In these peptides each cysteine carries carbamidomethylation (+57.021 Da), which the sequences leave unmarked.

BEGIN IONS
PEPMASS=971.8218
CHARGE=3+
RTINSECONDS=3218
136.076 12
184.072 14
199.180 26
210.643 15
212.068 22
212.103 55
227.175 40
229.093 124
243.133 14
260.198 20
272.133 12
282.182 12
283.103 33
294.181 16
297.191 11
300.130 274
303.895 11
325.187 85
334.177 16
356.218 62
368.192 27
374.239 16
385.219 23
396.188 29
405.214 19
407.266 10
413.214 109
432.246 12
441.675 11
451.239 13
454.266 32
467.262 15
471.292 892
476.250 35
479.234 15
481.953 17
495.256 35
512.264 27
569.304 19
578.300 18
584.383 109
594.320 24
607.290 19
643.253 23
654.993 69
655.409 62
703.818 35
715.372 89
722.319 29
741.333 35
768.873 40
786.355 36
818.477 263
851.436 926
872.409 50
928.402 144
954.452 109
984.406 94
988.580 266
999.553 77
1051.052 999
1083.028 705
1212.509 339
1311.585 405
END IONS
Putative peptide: NNAIVGNIGHFDNEIDMAGLYAIPNIK (good, 90%)
Elemental formula: C129H201N35O40S; Monoisotopic mass: 2912.4491 Da; Share of listed intensity explained: 33%; Bond coverage: 10 of 26; Measured neutral mass: 2912.444 Da; Residues whose order the peaks leave open: V5-G6, N7-A18, G19-L20, A22-I23, I26-K27
Labelled peaks:
Imm-Y: 136.08
b2-NH3: 212.07
b2: 229.09
y2: 260.20
a3: 272.13
AIP internal: 282.18
b3-NH3: 283.10
b3: 300.13
IPN internal: 325.19
GLY internal: 334.18
y3: 374.24
a4: 385.22
b4-NH3: 396.19
AGLY internal: 405.21
b4: 413.21
y4-NH3: 454.27
y4: 471.29
b5-NH3: 495.26
b6: 569.30
y6: 655.41
y7: 818.48
y9: 988.58

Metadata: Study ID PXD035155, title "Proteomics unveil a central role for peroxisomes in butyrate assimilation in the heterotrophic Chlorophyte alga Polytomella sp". Sample source (organism): Polytomella sp. SAG 198.80. Conditions of this sample: strain: SAG 198.80; material: cells; medium: HAP medium with acetate (1 gC/L); time: exponential growth phase. The enzyme used for digestion was trypsin. Acquired on Q Exactive HF.